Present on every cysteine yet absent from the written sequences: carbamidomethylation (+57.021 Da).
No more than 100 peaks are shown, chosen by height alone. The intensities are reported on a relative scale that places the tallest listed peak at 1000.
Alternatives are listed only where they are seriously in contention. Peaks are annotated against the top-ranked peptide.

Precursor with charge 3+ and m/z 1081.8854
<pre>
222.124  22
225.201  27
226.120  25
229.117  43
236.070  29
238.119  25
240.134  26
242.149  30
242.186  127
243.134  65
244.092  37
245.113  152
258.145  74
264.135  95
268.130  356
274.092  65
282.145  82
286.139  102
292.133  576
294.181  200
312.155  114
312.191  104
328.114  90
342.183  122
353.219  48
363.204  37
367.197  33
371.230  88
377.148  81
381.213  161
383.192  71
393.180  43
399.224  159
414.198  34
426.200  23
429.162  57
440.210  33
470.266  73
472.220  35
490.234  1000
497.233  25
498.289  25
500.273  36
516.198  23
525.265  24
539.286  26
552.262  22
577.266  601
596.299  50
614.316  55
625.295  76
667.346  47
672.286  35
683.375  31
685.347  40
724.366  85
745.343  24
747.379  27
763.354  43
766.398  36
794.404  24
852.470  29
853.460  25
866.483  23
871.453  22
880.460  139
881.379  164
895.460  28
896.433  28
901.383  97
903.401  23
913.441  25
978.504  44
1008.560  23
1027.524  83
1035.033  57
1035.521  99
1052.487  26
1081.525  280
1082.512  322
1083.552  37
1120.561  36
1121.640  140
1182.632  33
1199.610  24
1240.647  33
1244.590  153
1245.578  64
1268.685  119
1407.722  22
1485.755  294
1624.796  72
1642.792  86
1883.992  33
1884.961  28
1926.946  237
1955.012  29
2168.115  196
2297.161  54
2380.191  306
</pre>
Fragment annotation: internal VE at 229.117, internal AVS-H2O at 240.134, b2 at 242.186, internal AVS at 258.145, internal ADV at 286.139, y2 at 292.133, internal PTI-H2O at 294.181, internal PTI at 312.191, internal PPF at 342.183, internal TVAV at 371.230, internal PADV at 383.192, y3 at 393.180, internal PTTV at 399.224, internal ANVE at 414.198, y4-H2O at 472.220, y4 at 490.234, internal PADVGV at 539.286, y5 at 577.266, internal PPFPAD at 625.295, y7 at 747.379, b8 at 866.483, b20++ at 1035.033, b11 at 1121.640, b23++ at 1199.610, b24-NH3++ at 1240.647, b14 at 1485.755, b18 at 1883.992, b19 at 1955.012, b21 at 2168.115, b22 at 2297.161, b23-H2O at 2380.191
Match: LKPPFPADVGVFGCPTTVANVETVAVSPTIC
Confidence in the match: confident, 99%
Mods: only the fixed ones
Elemental formula: C146H231N35O44S2
Calculated mass: 3242.6356 Da
Bond coverage: 15 of 30
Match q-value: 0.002
Protein: NADH dehydrogenase [ubiquinone] flavoprotein 1, mitochondrial (Ndufv1, Q91YT0)
Location: 225-255
Protein's organism: Mus musculus
Precursor neutral mass: 3242.634 Da
Peptide ends: one end was not made by the enzyme

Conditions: Sample organism: Mus musculus. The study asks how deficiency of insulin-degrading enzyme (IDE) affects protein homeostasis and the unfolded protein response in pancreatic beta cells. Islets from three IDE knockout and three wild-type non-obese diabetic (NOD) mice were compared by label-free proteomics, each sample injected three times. Experimental condition: strain: NOD; material: pancreatic islets. Enzyme used for proteolysis: trypsin. MS/MS acquired on timsTOF. The software merged each recognised isotope cluster into one peak at charge 1.